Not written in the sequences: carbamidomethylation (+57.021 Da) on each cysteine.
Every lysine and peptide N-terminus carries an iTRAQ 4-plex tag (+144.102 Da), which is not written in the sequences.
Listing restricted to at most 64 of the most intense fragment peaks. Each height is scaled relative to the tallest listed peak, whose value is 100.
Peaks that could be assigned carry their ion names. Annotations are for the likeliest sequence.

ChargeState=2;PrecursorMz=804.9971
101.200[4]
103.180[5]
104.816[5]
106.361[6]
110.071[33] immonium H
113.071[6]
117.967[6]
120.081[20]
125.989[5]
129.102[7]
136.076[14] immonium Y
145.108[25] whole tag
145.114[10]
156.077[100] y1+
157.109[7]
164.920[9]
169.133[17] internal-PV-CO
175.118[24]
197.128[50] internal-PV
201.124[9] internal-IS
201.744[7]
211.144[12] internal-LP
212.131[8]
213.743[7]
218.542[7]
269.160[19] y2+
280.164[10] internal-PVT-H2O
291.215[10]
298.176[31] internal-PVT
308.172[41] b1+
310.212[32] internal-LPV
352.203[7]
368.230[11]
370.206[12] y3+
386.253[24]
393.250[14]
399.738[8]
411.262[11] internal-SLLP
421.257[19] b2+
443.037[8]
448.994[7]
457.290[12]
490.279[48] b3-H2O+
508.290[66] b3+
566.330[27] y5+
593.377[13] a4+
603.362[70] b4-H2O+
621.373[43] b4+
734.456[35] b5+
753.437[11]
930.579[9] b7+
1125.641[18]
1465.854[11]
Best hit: YISLLPVIPVTLH
Estimated confidence: almost certain
Mods: only the fixed ones | Monoisotopic mass: 1607.9773 Da | Precursor mass error: +1.5 ppm | Intensity explained: 73% | Bond coverage: 10 of 12 | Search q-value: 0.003 | Source protein: Sterol regulatory element-binding protein cleavage-activating protein (Scap, Q6GQT6) | Residues: 648-660 | Specificity: one end was not made by the enzyme

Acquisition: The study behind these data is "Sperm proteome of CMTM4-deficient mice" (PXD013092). Sample source (organism): Mus musculus. Sample conditions: material: sperm; itraq mix: Cmtm4 knockout and wild type. Protease for the digest: trypsin. Tandem mass spectra were obtained on Q Exactive.